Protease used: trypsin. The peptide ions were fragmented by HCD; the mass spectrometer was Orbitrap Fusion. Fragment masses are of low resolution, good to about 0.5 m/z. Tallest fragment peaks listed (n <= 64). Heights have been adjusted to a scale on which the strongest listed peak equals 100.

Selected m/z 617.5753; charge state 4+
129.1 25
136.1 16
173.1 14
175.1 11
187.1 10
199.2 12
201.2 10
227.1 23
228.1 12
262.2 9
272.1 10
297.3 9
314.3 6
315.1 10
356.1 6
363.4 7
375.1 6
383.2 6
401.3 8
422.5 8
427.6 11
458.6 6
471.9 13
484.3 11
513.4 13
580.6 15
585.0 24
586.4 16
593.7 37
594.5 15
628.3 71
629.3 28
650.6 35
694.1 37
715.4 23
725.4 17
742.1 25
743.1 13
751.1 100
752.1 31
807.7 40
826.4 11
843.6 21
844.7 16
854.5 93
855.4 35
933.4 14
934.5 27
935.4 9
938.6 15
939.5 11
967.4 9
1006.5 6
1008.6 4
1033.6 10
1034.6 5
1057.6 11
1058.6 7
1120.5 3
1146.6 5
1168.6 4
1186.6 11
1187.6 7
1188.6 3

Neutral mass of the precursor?
It comes to 2466.272 Da, via (m/z − 1.00728) × 4.

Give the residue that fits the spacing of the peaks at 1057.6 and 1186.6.
Taking the difference yields 129.0, in agreement with glutamate (E), residue mass 129.0.

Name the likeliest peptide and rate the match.
NRIEDPEINSIEDVKEGQLLR
Confidence: 99%
Could also be: nothing close

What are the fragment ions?
b2++ at 136.1; y1+ at 175.1; y3++ at 201.2; b6++ at 363.4; y3+ at 401.3; y7++ at 422.5; y8++ at 471.9; b8++ at 484.3; b4+ at 513.4; b10++ or y10-H2O++ at 585.0; y5+ at 586.4; y10++ at 593.7; b5+ at 628.3; b5+ 13C at 629.3; y11++ at 650.6; y12++ at 694.1; y6+ at 715.4; b6+ at 725.4; y13-H2O++ at 742.1; y13++ at 751.1; y14++ at 807.7; y7+ at 843.6; b7+ at 854.5; b7+ 13C at 855.4; b8+ at 967.4; y9+ at 1057.6; y9+ 13C at 1058.6; y10+ at 1186.6; y10+ 13C at 1187.6

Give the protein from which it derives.
Protein RRP5 homolog (Pdcd11, Q6NS46), residues 1319 to 1339.

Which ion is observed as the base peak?
m/z: 751.1 | Ion: y13++ | Description: the last 13 residues (NSIEDVKEGQLLR), charge 2+

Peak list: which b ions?
b2, b4, b5, b6, b7 and b8.

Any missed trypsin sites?
2, C-terminal to R2 and K15.